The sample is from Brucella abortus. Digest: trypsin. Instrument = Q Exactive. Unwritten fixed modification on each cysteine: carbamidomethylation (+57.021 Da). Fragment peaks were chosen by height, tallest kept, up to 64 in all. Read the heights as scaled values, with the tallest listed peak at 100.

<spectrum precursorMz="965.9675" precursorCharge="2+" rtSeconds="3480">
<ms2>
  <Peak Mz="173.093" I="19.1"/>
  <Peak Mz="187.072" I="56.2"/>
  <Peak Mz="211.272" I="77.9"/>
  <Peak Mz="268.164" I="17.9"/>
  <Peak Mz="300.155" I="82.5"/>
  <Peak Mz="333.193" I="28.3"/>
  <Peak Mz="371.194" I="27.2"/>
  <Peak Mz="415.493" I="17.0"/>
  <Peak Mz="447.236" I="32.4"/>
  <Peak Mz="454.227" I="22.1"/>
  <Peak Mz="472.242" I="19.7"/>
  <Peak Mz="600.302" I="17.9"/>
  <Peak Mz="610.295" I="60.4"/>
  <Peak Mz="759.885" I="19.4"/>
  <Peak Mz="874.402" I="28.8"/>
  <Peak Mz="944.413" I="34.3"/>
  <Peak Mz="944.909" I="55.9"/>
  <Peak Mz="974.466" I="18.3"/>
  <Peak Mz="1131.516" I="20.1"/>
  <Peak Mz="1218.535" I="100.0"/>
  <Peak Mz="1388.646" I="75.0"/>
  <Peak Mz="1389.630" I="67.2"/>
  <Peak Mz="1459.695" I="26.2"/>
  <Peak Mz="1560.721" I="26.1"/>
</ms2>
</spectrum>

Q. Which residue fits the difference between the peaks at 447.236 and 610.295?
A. The observed gap, 163.059, agrees with the residue mass of tyrosine (Y), 163.063.

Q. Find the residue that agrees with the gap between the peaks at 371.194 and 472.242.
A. The difference is 101.048, which corresponds to threonine (T), residue mass 101.048.

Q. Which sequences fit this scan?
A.
1) DALATAGISEQTYYNWK, 99%

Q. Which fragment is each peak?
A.
333.193 → y2 +WK
447.236 → y3 +N
610.295 → y4 +Y
874.402 → y6 +TY
1131.516 → y8 +EQ
1218.535 → y9 +S
1388.646 → y11 +GI
1459.695 → y12 +A
1560.721 → y13 +T
187.072 → b2 +DA
300.155 → b3 +L
371.194 → b4 +A
472.242 → b5 +T
600.302 → b7 +AG
454.227 → b5-H2O
173.093 → internal AT

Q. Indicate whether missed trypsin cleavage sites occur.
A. No.